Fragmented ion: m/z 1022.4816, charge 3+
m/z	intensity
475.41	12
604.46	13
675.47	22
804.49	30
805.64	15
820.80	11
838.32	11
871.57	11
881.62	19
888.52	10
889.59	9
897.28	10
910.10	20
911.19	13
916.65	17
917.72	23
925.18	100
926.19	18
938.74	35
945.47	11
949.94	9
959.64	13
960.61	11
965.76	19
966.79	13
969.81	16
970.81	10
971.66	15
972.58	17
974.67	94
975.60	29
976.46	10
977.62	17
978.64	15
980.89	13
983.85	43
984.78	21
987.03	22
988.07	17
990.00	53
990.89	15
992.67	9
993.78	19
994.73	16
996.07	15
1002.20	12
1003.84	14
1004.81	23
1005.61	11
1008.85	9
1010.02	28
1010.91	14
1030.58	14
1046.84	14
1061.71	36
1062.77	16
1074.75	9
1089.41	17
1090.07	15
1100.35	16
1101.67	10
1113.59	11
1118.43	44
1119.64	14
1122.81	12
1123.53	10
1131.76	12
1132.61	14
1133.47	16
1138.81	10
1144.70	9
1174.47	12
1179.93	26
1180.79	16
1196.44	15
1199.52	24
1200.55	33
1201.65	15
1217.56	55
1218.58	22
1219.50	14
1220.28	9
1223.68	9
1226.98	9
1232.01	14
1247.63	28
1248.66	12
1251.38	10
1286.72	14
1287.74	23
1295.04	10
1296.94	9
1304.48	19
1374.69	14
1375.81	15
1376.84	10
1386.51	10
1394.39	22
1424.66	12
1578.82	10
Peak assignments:
475.41  y4
604.46  y5
675.47  y6
804.49  y7
805.64  y7 isotope
838.32  y16^2+
881.62  y17^2+
888.52  b8
910.10  b17^2+
917.72  y8
925.18  y18^2+
974.67  y9 or y19^2+
1046.84  b20^2+
1061.71  y10
1062.77  y10 isotope
1118.43  b10
1131.76  b22^2+
1132.61  y11
1196.44  b23^2+
1200.55  b11-NH3
1201.65  b11-NH3 isotope
1217.56  b11
1218.58  b11 isotope
1247.63  y12
1248.66  y12 isotope
1374.69  b13-NH3
1375.81  y26^2+
Top hit: TVDETDNLTEVSSGEQLDASGLEAETLNK
Match probability: 0.99
Modifications: none | Formula: C125H205N33O56 | Calculated monoisotopic mass: 3064.4208 Da | Error: +0.7 ppm | Intensity explained: 39% | Backbone bonds with an ion: 15 of 28 | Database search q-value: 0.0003 | Taxon: Mus musculus | Observed mass: 3064.423 Da

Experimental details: Source species: Mus musculus. Recorded for this sample: run type: fraction series; material: brain; extract: whole proteome, in-gel tryptic digest; fraction: 4. Digestion was done with trypsin. Instrument = LTQ Orbitrap; fragmentation = CID. Low-resolution MS/MS; allow 0.5 m/z on fragment masses.